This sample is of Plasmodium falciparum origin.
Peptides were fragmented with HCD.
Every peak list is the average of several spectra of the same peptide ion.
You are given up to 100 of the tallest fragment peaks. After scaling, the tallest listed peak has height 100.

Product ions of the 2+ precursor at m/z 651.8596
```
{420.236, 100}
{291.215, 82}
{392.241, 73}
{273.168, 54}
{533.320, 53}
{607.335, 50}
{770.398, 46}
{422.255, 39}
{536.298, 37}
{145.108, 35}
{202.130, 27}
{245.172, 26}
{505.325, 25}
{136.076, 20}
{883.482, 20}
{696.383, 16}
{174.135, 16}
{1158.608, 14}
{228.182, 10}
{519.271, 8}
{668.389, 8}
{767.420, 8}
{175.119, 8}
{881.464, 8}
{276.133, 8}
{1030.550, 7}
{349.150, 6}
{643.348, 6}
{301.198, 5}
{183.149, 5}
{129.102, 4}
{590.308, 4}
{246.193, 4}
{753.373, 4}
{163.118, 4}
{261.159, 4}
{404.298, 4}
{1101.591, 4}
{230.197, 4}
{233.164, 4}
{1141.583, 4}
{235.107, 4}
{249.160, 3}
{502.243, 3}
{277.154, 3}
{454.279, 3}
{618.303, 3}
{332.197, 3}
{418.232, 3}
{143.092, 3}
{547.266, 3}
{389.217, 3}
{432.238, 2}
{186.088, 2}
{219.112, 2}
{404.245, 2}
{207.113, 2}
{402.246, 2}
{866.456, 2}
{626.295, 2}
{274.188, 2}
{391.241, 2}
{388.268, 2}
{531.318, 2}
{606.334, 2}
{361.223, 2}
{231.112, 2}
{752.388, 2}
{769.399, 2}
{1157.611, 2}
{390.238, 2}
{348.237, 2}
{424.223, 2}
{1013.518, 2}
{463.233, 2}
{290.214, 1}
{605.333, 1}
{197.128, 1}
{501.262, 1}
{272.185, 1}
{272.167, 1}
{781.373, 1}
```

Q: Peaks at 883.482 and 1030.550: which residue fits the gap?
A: The step is 147.068; phenylalanine (F) has residue mass 147.068 and matches it.

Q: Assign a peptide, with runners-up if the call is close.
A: [iTRAQ4plex]-GAFLYANMK[iTRAQ4plex]
ID confidence: very strong

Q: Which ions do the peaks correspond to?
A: immonium Y 136.076, whole tag 145.108, a1 174.135, internal AN 186.088, b1 202.130, internal YA-CO 207.113, internal AF 219.112, internal FL-CO 233.164, internal YA 235.107, a2 245.172, internal LY-CO 249.160, internal FL 261.159, b2 273.168, y1-NH3 274.188, internal LY 277.154, y1 291.215, internal AFL 332.197, internal YAN 349.150, a3 392.241, y2-H2O 404.245, b3 420.236, y2 422.255, internal FLY 424.223, a4 505.325, y3-NH3 519.271, b4 533.320, y3 536.298, y4-NH3 590.308, y4 607.335, parent-NH3^2+ 643.348, a5 668.389, b5 696.383, y5-NH3 753.373, b6 767.420, y5 770.398, y6-NH3 866.456, b7 881.464, y6 883.482, y7-NH3 1013.518, y7 1030.550, y8 1101.591